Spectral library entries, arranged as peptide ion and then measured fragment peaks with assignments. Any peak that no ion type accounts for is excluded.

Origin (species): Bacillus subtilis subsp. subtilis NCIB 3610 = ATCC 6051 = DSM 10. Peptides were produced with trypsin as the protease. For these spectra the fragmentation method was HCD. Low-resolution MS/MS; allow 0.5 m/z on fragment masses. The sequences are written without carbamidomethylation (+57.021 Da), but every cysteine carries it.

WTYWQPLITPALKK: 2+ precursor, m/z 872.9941
    260.1(7) a2
    270.2(38) b2-H2O
    275.2(8) y2
    288.1(17) b2
    388.2(8) y3
    433.2(32) b3-H2O
    451.2(15) b3
    490.8(4) y9^2+
    546.0(10) y10-H2O^2+
    556.3(36) y5
    557.3(7) y5 isotope
    609.2(9) a4
    637.3(11) b4
    657.3(21) y6
    765.2(9) b5
    770.4(7) y7
    980.6(100) y9
    981.6(25) y9 isotope
    1108.7(11) y10
Confidence: 99%

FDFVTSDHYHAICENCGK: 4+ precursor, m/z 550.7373
    235.1(95) a2
    263.1(100) b2
    347.2(11) y3-NH3
    460.1(27) y4-H2O
    478.1(14) y4
    625.2(95) b10^2+
    767.1(14) y6
    796.0(13) y13^2+
    846.8(60) y14^2+
    896.0(15) y15^2+
Confidence: 99%

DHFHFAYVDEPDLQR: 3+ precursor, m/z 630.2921
    253.0(17) b2
    303.2(16) y2
    314.7(23) y5^2+
    342.8(38) b5^2+
    378.1(44) b6^2+ or b9^3+
    400.1(17) b3
    416.2(72) y3
    417.2(24) y3 isotope
    459.8(24) b7^2+
    531.3(22) y4
    537.2(53) b4
    538.3(16) b4 isotope
    603.2(32) y10^2+
    628.2(100) y5
    755.3(37) b6
    757.3(19) y6
    872.4(58) y7
    918.4(22) b7
Confidence: 99%